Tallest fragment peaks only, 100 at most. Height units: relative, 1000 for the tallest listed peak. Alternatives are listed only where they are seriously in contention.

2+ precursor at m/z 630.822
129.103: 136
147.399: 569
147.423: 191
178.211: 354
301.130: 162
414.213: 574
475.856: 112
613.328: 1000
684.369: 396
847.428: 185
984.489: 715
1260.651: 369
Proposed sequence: YLHYAPPASNK, 0.90
Theoretical neutral mass: 1259.6299 Da
Explained intensity: 67%
Cleavages seen: 4 of 10
Measured neutral mass: 1259.629 Da
Order taken from the database: Y1-L2, P6-K11
Ion assignments: y6 (613.328), y9 (984.489), b3 (414.213), y7 (684.369), y8 (847.428), internal HY (301.130), y1-18 (129.103)

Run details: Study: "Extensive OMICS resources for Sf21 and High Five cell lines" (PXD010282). The study covers Spodoptera frugiperda and Trichoplusia ni. Sample details: strain: High Five; material: cells; extract: tryptic peptides, high pH reversed-phase prefractionated; method: MaxQuant Andromeda peak list, HCD FTMS. Proteins were proteolysed with trypsin. Note that fragments of known charge are reported as if singly charged.